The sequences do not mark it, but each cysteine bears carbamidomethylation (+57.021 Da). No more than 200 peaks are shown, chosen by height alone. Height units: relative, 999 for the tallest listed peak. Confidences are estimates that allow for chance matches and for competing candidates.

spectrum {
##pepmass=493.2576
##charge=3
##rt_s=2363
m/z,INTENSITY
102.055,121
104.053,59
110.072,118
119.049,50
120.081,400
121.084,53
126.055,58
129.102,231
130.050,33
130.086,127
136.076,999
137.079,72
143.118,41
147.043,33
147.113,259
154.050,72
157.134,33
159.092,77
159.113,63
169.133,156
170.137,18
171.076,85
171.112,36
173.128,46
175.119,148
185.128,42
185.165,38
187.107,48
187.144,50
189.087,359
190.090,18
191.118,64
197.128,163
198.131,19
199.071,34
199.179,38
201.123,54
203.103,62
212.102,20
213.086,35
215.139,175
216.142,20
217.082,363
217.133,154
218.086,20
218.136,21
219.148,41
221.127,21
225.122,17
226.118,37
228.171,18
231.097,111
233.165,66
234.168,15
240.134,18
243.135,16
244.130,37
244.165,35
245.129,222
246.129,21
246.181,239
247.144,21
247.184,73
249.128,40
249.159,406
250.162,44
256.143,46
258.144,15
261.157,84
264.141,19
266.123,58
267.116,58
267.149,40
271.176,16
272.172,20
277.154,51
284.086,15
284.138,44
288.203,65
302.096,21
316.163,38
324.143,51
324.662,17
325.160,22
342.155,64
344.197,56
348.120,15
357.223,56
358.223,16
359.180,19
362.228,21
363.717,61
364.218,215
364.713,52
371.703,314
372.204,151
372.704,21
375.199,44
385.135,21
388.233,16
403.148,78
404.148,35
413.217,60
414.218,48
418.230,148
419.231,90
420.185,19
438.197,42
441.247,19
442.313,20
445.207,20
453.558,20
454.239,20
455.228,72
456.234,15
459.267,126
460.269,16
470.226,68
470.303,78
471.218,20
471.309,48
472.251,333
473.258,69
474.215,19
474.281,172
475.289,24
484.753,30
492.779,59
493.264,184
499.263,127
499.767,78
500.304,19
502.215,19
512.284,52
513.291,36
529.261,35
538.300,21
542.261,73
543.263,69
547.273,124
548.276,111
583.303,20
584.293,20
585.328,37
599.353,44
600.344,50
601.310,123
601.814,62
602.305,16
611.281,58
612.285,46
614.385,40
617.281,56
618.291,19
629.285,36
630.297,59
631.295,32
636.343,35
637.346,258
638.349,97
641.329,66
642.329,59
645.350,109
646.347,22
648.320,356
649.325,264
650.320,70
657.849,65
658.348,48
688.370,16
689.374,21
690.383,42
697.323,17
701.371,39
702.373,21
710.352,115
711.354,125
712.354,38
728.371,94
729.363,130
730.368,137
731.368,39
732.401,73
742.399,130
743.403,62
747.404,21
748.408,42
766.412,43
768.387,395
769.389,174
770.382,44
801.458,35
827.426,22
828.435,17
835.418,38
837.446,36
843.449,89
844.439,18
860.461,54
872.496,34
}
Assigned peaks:
147.113,y1
261.157,y2
375.199,y3
472.251,y4
585.328,y5
732.401,y6
860.461,y7
499.263,y8 2+
601.310,y10 2+
657.849,y11 2+
277.154,b2
129.102,y1-H2O
130.086,y1-NH3
244.130,y2-NH3
454.239,y4-H2O
455.228,y4-NH3
316.163,b3-H2O
249.159,a2
342.155,internal GFH
110.072,Imm-H
120.081,Imm-F
136.076,Imm-Y
121.084,Imm-F iso1
137.079,Imm-Y iso1
250.162,a2 iso1
456.234,y4-NH3 iso1
473.258,y4 iso1
499.767,y8 2+ iso1
601.814,y10 2+ iso1
658.348,y11 2+ iso1
Best candidate: YLGFHQFLPNNK
Conf.: almost certain, 99%
Mods: none
Intensity explained: 27%
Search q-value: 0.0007
From protein: Partial AB-hydrolase lipase domain-containing protein (PSYICH_LOCUS4970, A0A9P0CQ63)
Protein's organism: Psylliodes chrysocephalus
Residues the ladder does not order: G3-F4

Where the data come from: Taxonomy: Psylliodes chrysocephalus. Sample conditions: material: whole body, adult females (pool of 4). The protease here was trypsin. Instrument: Q Exactive (fragmentation by HCD).